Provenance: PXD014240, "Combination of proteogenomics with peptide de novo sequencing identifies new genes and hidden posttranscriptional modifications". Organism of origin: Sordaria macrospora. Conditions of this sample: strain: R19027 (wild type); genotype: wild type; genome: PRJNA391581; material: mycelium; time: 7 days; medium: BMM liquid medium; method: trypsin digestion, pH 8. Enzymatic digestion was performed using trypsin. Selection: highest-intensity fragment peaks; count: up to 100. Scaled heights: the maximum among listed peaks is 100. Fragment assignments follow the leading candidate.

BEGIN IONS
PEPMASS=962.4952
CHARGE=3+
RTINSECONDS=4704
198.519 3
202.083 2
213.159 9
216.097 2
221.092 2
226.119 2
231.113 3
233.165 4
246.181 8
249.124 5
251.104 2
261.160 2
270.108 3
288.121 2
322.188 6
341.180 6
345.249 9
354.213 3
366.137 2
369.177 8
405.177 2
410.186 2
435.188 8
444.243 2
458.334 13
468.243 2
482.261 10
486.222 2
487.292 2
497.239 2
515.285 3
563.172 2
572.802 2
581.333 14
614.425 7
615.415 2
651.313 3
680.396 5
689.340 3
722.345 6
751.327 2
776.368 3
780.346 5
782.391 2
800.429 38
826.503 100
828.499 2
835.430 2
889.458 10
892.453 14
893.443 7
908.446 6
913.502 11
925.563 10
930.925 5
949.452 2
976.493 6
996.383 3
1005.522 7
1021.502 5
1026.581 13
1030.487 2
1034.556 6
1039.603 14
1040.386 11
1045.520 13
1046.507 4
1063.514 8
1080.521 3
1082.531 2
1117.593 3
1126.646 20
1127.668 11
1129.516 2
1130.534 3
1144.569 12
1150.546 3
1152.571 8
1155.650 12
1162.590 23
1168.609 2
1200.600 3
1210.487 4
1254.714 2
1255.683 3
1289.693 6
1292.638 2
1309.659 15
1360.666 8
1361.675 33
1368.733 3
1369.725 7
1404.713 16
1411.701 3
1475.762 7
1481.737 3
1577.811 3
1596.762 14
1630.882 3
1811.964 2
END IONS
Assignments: 246.181 y2; 345.249 y3; 458.334 y4; 614.425 y6; 826.503 y8; 925.563 y9; 1039.603 y10; 1126.646 y11; 1289.693 y12; 1404.713 y13; 1475.762 y14; 444.243 b4; 515.285 b5; 689.340 b7; 776.368 b8; 889.458 b9; 976.493 b10; 1063.514 b11; 1162.590 b12; 1309.659 b13; 1481.737 b15; 1596.762 b16; 1030.487 b20²⁺; 1045.520 b11-H2O; 1046.507 b11-NH3; 1144.569 b12-H2O; 572.802 b12-H2O²⁺; 1292.638 b13-NH3; 1021.502 b20-H2O²⁺; 1361.675 b27-NH3²⁺; 202.083 int SN; 213.159 int VI; 231.113 int FT-H2O; 249.124 int FT; 270.108 int PDG; 369.177 int VPDG; 435.188 int FTAD; 482.261 int PDGVI
Possible sequences: {"KSDIASSSLSSVFTADYSNVPDGVIVVK": "99%"}
Modified residues: none; Share of listed intensity explained: 58%; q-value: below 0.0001; Protein match: Protein kinase domain-containing protein (SMACR_00538, A0A8S8ZXC2); Location: 317-344; Organism: Sordaria macrospora; Precursor neutral mass: 2884.464 Da; Residues the ladder does not order: K1-I4, P21-D22, G23-V24, V27-K28